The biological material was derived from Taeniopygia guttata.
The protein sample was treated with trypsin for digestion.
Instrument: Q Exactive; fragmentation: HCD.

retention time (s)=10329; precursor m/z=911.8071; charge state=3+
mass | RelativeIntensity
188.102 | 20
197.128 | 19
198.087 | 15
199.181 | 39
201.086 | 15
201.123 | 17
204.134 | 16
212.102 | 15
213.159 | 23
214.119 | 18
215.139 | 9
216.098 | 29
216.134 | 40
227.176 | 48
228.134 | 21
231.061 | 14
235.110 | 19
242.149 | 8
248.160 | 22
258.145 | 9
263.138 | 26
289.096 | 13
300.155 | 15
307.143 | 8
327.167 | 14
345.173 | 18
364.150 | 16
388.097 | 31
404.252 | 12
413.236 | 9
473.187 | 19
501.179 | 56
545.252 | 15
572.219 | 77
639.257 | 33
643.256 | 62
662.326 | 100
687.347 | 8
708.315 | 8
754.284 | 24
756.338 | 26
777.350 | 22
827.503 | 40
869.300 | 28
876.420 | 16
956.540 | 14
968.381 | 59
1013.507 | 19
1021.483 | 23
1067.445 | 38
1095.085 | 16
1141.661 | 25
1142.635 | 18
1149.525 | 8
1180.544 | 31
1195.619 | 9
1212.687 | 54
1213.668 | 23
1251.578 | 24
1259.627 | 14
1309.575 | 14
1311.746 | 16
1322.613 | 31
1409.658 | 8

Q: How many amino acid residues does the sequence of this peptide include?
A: It has 25 residues.

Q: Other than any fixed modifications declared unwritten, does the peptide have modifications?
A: Reportable modification: yes; carbamidomethylation on C10.

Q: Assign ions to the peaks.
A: 216.134: b(2), 228.134: internal VAG, 248.160: y(2), 258.145: internal GVT, 327.167: b(3)-H2O, 345.173: b(3), 364.150: internal EAY, 404.252: y(4), 545.252: b(5), 708.315: b(6), 827.503: y(8), 956.540: y(9), 1021.483: b(9), 1095.085: y(20)^2+, 1141.661: y(11), 1212.687: y(12), 1259.627: y(23)^2+, 1309.575: b(11), 1311.746: y(13)

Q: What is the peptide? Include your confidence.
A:
  SKEEAYEAIC[+57.0215]QLVAGKEPINVGVTK - very strong, 99%

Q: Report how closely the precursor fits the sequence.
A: The expected m/z is 911.8091, making the error -2.2 ppm.

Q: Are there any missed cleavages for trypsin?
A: 2, on the C-terminal side of K2 and K16.